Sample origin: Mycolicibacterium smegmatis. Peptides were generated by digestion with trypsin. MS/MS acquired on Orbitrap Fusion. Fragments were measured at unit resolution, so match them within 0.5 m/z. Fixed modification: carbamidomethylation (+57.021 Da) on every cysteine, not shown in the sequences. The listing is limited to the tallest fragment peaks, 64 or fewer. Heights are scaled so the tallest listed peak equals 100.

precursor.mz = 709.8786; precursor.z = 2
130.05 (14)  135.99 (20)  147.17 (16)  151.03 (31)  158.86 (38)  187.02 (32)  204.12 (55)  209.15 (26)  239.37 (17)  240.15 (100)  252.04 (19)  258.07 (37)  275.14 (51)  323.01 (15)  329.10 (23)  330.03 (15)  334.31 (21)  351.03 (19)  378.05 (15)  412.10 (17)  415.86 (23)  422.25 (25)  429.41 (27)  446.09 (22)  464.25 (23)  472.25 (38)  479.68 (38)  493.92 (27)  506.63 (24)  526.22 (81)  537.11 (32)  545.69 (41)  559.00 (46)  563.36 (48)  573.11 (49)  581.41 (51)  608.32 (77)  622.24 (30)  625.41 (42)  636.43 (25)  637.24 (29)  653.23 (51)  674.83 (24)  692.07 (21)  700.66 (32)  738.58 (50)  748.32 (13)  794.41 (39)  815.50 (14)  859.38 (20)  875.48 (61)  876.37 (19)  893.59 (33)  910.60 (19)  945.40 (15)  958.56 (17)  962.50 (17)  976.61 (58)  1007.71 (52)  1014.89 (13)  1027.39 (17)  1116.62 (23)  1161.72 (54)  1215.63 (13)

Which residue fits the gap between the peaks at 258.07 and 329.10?
A difference of 71.03 is observed; it matches alanine (A), residue mass 71.04.

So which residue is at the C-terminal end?
Lysine (K)

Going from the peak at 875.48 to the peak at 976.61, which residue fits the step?
Gap: 101.13 | Match: threonine (T) | Residue mass: 101.05

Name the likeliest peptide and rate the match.
ASVANTHIVNHAGK
Certainty: 99%

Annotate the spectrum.
130.05,y1-NH3
147.17,y1
158.86,b2
204.12,y2
240.15,b3-H2O
258.07,b3
275.14,y3
329.10,b4
412.10,y4
526.22,y5
545.69,y10²⁺
581.41,y11²⁺
608.32,b12²⁺ or y6-NH3
625.41,y6
700.66,precursor-H2O²⁺
738.58,y7
794.41,b8
875.48,y8
876.37,y8+i
893.59,b9
958.56,y9-H2O
976.61,y9
1007.71,b10
1116.62,a11
1161.72,y11
1215.63,b12

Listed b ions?
b2, b3, b4, b8, b9, b10 and b12.

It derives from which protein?
Dioxygenase (MSMEI_6064, I7FMG4), residues 108 to 121.

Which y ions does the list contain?
y1, y2, y3, y4, y5, y6, y7, y8, y9, y10 and y11.